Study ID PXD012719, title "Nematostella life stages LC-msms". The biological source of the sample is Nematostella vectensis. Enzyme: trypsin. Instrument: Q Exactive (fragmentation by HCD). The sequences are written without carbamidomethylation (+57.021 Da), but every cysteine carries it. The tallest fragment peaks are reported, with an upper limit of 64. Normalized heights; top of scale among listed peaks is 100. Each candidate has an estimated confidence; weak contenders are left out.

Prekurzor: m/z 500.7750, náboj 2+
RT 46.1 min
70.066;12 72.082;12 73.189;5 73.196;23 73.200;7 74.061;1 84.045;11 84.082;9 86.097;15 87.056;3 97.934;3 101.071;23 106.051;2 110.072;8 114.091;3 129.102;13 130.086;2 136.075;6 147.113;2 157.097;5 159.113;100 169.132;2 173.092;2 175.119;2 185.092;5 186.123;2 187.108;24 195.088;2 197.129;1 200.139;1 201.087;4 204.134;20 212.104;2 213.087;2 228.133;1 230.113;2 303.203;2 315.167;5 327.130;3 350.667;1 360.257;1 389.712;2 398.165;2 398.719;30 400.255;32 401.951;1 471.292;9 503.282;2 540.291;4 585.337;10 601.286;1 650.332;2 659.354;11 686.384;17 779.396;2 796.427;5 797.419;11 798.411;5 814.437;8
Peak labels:
y1 +K 147.113
y2 +G 204.134
y3 +V 303.203
y4 +P 400.255
y5 +A 471.292
y6 +N 585.337
y7 +T 686.384
y8 +Q 814.437
b2 +SV 187.108
b3 +Q 315.167
b8 797.419
y1-H2O 129.102
y1-NH3 130.086
y2-H2O 186.123
y8-H2O 796.427
y8-H2O^2 398.719
a2 159.113
int(VG) 157.097
int(PV-CO) 169.132
int(PV) 197.129
int(VQ-CO) 200.139
int(QT-H2O) 212.104
int(VQ) 228.133
int(QT) 230.113
immonium P 70.066
immonium V 72.082
immonium T 74.061
immonium Q-NH3 84.045
immonium K-NH3 84.082
immonium N 87.056
immonium Q 101.071
Leading candidate: SVQTNAPVGK, probability 0.99
PTMs: none | Molecular formula: C42H73N13O15 | Calculated mass: 999.5349 Da | Bond coverage: 8 of 9 | Cleavage: one end was not made by the enzyme